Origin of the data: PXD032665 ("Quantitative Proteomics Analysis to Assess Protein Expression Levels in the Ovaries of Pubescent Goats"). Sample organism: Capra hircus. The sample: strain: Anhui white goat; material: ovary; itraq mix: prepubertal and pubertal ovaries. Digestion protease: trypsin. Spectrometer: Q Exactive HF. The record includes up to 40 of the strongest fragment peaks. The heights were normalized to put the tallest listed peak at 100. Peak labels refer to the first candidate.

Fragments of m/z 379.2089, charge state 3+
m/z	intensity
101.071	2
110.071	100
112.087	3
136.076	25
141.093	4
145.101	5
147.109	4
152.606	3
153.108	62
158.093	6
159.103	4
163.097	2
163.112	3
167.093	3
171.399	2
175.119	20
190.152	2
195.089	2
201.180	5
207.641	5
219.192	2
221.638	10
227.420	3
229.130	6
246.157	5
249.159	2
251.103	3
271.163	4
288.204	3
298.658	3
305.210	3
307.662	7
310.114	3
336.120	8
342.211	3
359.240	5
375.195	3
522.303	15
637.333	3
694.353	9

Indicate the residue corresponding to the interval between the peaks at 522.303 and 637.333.
Taking the difference yields 115.030, in agreement with aspartate (D), residue mass 115.027.

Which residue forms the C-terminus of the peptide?
R, arginine.

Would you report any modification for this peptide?
Yes - an iTRAQ 8-plex tag on the N-terminus.

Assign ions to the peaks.
110.071: immonium H; 136.076: immonium Y; 175.119: y1; 522.303: y4; 221.638: b1²⁺; 694.353: y6; 336.120: int. GDY; 307.662: b3²⁺; 229.130: y2-NH3; 158.093: y1-NH3; 246.157: y2; 359.240: y3; 112.087: immonium R-NH3; 637.333: y5; 298.658: b3-H2O²⁺; 342.211: y3-NH3

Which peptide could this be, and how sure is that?
(+304.21)-HGDYLAR [99%]

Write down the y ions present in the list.
y1, y2, y3, y4, y5 and y6.